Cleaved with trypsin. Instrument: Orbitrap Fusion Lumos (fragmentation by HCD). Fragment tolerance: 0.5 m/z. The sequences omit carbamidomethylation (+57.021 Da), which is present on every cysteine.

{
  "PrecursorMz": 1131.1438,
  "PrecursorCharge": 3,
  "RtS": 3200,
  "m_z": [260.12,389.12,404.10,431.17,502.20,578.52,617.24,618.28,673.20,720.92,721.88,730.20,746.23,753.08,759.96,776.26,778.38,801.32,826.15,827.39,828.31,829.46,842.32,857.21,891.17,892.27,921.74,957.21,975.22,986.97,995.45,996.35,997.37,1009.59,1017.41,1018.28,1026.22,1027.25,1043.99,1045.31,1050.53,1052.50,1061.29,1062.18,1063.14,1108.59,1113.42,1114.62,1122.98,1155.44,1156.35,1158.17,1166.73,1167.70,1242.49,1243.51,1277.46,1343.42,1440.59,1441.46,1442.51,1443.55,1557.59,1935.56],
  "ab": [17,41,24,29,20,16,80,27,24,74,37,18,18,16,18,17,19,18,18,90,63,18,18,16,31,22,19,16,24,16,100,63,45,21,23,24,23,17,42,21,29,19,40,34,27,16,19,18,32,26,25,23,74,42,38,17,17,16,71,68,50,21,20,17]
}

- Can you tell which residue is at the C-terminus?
  Lysine (K).

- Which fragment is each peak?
  y_3+ (431.17), y_6+ (730.20), y_7+ (827.39), y_9+ (995.45), y_10+ (1155.44), y_11+ (1242.49), y_13+ (1440.59), y_13++ (720.92), y_14++ (778.38), b_2+ (260.12), b_3+ (389.12), b_4+ (502.20), b_6+ (746.23), b_9+ (1061.29), y_19-H2O++ (1108.59), y_27-H2O++ (1557.59), b_8-NH3+ (957.21), y_5+ or b_5+ (617.24), y_15++ or b_7-H2O+ (842.32), y_9+ isotope (996.35), b_9+ isotope (1062.18), y_11+ isotope (1243.51), y_13+ isotope (1441.46)

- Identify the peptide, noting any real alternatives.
    VCELDENNSPMCVCQDPTSCPAPIGEFEK(+8) [0.99]

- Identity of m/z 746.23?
  The signal at m/z 746.23 corresponds to b_6+, namely the first 6 residues (VCELDE), charge 1+.

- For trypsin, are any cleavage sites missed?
  Zero.

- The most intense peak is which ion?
  m/z 995.45 is labelled y_9+, which refers to the last 9 residues (PAPIGEFEK), charge 1+.